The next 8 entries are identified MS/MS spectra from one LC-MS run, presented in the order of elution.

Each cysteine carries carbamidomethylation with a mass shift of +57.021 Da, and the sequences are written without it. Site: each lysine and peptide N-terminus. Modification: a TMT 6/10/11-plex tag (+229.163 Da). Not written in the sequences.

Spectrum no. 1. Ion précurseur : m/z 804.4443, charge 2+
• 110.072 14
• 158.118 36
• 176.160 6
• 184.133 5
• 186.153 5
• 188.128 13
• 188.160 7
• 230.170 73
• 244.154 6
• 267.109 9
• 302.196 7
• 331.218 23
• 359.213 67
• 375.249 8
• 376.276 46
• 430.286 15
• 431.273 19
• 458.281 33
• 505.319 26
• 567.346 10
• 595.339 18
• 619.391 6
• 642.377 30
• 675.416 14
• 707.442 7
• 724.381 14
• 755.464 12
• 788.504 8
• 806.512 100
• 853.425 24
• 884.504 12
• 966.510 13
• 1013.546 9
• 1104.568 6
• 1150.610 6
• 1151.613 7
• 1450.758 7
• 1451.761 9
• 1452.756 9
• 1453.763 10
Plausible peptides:
1. EVHEELHEK (99%)
Molecular formula: C65[13C]8H116N16[15N]2O22; Calculated monoisotopic mass: 1606.8721 Da; Bond coverage: 8 of 8
Fragment ions: 230.170 -> whole tag; 359.213 -> b1; 376.276 -> y1; 458.281 -> b2; 642.377 -> y3; 505.319 -> y2; 853.425 -> b5; 331.218 -> a1; 595.339 -> b3; 430.286 -> a2; 724.381 -> b4; 110.072 -> imm(H); 966.510 -> b6; 755.464 -> y4; 884.504 -> y5; 567.346 -> a3; 267.109 -> HE internal; 1013.546 -> y6; 1151.613 -> y7 M+1; 1150.610 -> y7

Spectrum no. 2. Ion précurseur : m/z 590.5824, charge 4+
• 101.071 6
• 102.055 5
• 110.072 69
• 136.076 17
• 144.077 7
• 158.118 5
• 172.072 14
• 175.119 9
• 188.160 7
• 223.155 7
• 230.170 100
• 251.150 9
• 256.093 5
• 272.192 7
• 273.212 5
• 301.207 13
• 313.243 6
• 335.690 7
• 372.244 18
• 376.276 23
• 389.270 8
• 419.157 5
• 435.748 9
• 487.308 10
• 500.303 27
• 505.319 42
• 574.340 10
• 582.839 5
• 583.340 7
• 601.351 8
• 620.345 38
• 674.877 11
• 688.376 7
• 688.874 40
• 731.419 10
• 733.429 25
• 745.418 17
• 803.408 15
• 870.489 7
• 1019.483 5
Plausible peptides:
1. AAQTSDSEKIHLDEK (99%)
Molecular formula: C93[13C]12H174N23[15N]3O34; Calculated monoisotopic mass: 2358.2999 Da; Bond coverage: 13 of 14
Fragment ions: 230.170 -> whole tag; 110.072 -> imm(H); 505.319 -> y2; 688.874 -> b9++; 620.345 -> y3; 500.303 -> b3; 733.429 -> y4; 376.276 -> y1; 372.244 -> b2; 745.418 -> b10++; 803.408 -> b6; 301.207 -> b1; 487.308 -> y2-H2O; 574.340 -> SEK internal; 251.150 -> IH internal; 435.748 -> y5++; 601.351 -> b4; 688.376 -> b5; 223.155 -> IH-CO internal; 583.340 -> b4-H2O; 870.489 -> y5; 101.071 -> imm(Q); 102.055 -> imm(E); 273.212 -> a1; 1019.483 -> b8

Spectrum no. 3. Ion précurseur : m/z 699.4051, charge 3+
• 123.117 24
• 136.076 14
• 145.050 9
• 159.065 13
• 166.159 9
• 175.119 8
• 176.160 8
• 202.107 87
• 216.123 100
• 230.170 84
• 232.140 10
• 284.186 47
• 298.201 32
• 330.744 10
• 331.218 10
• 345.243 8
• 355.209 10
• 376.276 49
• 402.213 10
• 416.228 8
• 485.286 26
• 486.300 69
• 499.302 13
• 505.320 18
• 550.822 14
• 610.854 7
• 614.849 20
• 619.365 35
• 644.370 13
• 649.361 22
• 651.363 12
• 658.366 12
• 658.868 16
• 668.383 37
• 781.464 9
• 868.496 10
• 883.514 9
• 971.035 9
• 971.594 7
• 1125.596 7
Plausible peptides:
1. TKPADEQSIYEK (90%)
Molecular formula: C85[13C]12H157N18[15N]3O29; Calculated monoisotopic mass: 2095.1770 Da; Bond coverage: 8 of 11
Fragment ions: 230.170 -> whole tag; 486.300 -> b5++; 376.276 -> y1; 668.383 -> y3; 649.361 -> b8-H2O++; 614.849 -> b7++; 505.320 -> y2; 658.868 -> b8++ M+1; 550.822 -> b6++; 136.076 -> imm(Y); 658.366 -> b8++; 868.496 -> y5; 331.218 -> b1; 781.464 -> y4; 971.594 -> b5; 1125.596 -> y7

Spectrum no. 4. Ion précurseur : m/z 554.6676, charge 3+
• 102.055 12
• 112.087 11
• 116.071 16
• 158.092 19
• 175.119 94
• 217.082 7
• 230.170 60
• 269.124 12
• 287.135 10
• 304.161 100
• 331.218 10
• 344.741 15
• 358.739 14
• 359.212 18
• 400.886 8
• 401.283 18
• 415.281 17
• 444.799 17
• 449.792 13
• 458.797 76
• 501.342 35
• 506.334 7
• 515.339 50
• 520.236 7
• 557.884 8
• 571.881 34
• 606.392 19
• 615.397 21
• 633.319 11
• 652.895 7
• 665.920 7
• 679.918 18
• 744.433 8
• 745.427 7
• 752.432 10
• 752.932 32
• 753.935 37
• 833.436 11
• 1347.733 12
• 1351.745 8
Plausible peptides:
1. EKLSILSEER (99%)
Molecular formula: C67[13C]8H130N16[15N]2O23; Calculated monoisotopic mass: 1660.9765 Da; Bond coverage: 9 of 9
Fragment ions: 304.161 -> y2; 175.119 -> y1; 458.797 -> b4++; 230.170 -> whole tag; 515.339 -> b5++; 571.881 -> b6++; 615.397 -> b7++; 606.392 -> b7-H2O++; 158.092 -> y1-NH3; 679.918 -> b8++; 359.212 -> b1; 415.281 -> b3++; 358.739 -> b2++; 449.792 -> b4-H2O++; 102.055 -> imm(E); 833.436 -> y7; 112.087 -> imm(R-NH3); 633.319 -> y5; 287.135 -> y2-NH3; 331.218 -> a1; 744.433 -> b9++; 217.082 -> SE internal; 520.236 -> y4; 506.334 -> b5-H2O++

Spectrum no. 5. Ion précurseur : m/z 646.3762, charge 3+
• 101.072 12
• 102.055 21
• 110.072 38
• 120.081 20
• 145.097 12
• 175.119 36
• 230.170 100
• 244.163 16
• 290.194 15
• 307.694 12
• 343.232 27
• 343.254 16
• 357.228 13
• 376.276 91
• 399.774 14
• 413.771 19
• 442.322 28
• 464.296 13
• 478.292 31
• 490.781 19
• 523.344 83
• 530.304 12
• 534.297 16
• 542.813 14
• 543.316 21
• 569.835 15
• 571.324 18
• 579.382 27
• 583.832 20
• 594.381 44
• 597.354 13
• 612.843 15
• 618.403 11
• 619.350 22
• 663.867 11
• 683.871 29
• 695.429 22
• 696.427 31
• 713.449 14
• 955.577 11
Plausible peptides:
1. REVVLEEGTTAFK (99%)
Molecular formula: C81[13C]8H147N19[15N]2O26; Calculated monoisotopic mass: 1936.1035 Da; Bond coverage: 10 of 12
Fragment ions: 230.170 -> whole tag; 376.276 -> y1; 523.344 -> y2; 594.381 -> y3; 478.292 -> b6++; 696.427 -> b4-NH3; 695.429 -> y4; 102.055 -> imm(E); 120.081 -> imm(F); 413.771 -> b5++; 571.324 -> b8++; 534.297 -> b7-NH3++; 612.843 -> y9++; 542.813 -> b7++; 713.449 -> b4; 597.354 -> b3-NH3; 357.228 -> b4++; 307.694 -> b3++; 955.577 -> b6

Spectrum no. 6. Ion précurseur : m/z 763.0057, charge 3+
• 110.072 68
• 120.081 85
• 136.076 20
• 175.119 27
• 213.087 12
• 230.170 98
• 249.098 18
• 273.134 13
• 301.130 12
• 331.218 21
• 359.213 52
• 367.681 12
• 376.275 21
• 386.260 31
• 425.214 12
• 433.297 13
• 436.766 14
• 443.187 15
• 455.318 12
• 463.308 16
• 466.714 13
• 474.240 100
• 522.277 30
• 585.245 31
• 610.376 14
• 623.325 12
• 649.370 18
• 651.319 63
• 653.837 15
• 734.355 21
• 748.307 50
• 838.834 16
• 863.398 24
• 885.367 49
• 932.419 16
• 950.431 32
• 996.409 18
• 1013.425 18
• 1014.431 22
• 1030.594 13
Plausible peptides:
1. EYEM(+15.99)ESLFQHYCYSR (99%)
Molecular formula: C98[13C]4H144N23[15N]O32S2; Calculated monoisotopic mass: 2285.9924 Da; Bond coverage: 10 of 14
Fragment ions: 230.170 -> whole tag; 120.081 -> imm(F); 110.072 -> imm(H); 651.319 -> b3; 359.213 -> b1; 748.307 -> y5; 885.367 -> y6; 950.431 -> b6-CH4SO; 585.245 -> y4; 522.277 -> b2; 175.119 -> y1; 863.398 -> b5-CH4SO; 1014.431 -> b6; 331.218 -> a1; 734.355 -> b4-CH4SO; 136.076 -> imm(Y); 1013.425 -> y7; 996.409 -> b6-H2O; 443.187 -> y6++; 273.134 -> HY-CO internal; 301.130 -> HY internal; 623.325 -> a3; 425.214 -> y3

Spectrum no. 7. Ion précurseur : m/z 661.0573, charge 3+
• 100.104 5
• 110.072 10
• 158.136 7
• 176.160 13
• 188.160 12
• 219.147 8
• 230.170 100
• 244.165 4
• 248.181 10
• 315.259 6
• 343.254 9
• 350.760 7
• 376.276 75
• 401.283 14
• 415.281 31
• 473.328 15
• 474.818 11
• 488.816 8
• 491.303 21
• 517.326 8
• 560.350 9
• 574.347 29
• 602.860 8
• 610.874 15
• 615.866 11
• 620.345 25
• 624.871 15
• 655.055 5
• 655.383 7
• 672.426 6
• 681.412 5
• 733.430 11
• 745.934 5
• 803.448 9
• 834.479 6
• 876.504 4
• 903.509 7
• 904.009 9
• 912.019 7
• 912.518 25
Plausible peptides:
1. LKEFGNTLEDK (99%)
Molecular formula: C81[13C]12H152N17[15N]3O26; Calculated monoisotopic mass: 1980.1500 Da; Bond coverage: 10 of 10
Fragment ions: 230.170 -> whole tag; 376.276 -> y1; 415.281 -> b3++; 574.347 -> b6++; 620.345 -> y3; 491.303 -> y2; 624.871 -> b7++; 733.430 -> y4; 615.866 -> b7-H2O++; 343.254 -> b1; 803.448 -> b10++; 517.326 -> b5++; 488.816 -> b4++; 350.760 -> b2++; 655.383 -> precursor-NH3+++; 834.479 -> y5; 315.259 -> a1; 681.412 -> b8++; 655.055 -> precursor-H2O+++; 745.934 -> b9++

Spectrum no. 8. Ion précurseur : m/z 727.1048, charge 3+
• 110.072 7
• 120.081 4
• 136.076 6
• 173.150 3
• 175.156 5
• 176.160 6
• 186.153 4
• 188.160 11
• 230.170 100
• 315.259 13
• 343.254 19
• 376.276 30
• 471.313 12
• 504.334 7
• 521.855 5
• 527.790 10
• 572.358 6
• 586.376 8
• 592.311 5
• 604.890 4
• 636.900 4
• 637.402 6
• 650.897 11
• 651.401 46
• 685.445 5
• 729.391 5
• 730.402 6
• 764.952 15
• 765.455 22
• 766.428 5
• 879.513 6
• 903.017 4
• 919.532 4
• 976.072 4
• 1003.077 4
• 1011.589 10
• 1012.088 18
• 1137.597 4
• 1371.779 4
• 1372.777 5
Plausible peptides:
1. LQTLKEELDFQK (99%)
Molecular formula: C91[13C]12H170N19[15N]3O28; Calculated monoisotopic mass: 2178.2869 Da; Bond coverage: 11 of 11
Fragment ions: 230.170 -> whole tag; 651.401 -> y3; 376.276 -> y1; 765.455 -> b9++ M+1; 343.254 -> b1; 764.952 -> b9++; 315.259 -> a1; 471.313 -> b2; 650.897 -> b7++; 586.376 -> b6++; 504.334 -> y2; 879.513 -> y5; 572.358 -> b3; 766.428 -> y4; 521.855 -> b5++; 685.445 -> b4; 120.081 -> imm(F); 1137.597 -> y7

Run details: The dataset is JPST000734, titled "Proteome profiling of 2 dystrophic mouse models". The sample originates from Mus musculus. Sample details: strain: C57BL/6 background; material: tibialis anterior muscle; health: mixed: healthy and Duchenne muscular dystrophy models; multiplexed genotypes: wild type, mdx, mdx52 (3 mice each); fraction: IEF fraction 68. Proteins were subjected to digestion with trypsin. Fragment spectra were generated by HCD and measured on Q Exactive.